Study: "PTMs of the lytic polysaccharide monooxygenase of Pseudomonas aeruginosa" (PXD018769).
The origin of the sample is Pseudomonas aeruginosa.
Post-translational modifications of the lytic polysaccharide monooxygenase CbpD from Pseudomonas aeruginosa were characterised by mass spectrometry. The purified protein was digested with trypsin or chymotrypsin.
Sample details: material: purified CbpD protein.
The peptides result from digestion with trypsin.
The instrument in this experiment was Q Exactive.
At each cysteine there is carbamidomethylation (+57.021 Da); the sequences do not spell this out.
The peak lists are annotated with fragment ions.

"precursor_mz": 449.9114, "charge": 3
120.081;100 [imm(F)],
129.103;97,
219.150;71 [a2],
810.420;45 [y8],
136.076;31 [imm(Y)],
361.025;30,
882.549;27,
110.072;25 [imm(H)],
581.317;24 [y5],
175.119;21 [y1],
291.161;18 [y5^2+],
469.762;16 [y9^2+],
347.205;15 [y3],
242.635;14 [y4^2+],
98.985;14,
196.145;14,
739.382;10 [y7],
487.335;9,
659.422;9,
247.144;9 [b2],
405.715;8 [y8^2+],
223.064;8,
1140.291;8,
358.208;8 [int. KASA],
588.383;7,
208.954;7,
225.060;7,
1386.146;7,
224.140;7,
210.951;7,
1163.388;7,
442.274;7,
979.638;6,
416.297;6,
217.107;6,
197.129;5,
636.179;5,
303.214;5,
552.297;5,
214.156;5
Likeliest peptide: FVYKASAPHATR (very strong, 99%)
Chemical formula: C62H94N18O16
Monoisotopic mass: 1346.7095 Da
Mass error: +2.1 ppm
Matched intensity: 57%
Bond coverage: 8 of 11
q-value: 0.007
Cleavage: one end was not made by the enzyme